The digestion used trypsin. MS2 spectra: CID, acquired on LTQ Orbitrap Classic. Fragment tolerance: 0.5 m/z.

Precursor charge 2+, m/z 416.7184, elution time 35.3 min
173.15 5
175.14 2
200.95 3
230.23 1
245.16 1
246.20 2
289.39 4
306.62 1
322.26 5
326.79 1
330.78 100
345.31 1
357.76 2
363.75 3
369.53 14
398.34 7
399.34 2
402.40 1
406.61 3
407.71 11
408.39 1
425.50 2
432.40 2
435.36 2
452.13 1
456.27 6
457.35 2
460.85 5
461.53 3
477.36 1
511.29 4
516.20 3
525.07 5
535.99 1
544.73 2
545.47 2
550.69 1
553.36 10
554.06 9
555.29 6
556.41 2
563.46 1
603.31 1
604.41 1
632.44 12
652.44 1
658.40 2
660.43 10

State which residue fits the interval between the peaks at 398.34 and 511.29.
The spacing comes out at 112.95. That corresponds to leucine or isoleucine (L/I), residue mass 113.08.

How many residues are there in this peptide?
It has 7 residues.

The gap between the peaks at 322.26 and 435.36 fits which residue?
The difference is 113.10, which corresponds to leucine or isoleucine (L/I), residue mass 113.08.

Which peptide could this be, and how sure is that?
GDPQLFR - 98%

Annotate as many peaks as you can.
173.15 -> b2; 322.26 -> y2; 330.78 -> y5 2+; 398.34 -> b4; 399.34 -> b4 M+1; 407.71 -> precursor-H2O 2+; 435.36 -> y3; 511.29 -> b5; 660.43 -> y5

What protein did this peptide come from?
Thiol reductase thioredoxin (BatF92_14880, A0A679HEW7), residues 130 to 136; it is shared, with other genes numbering 5.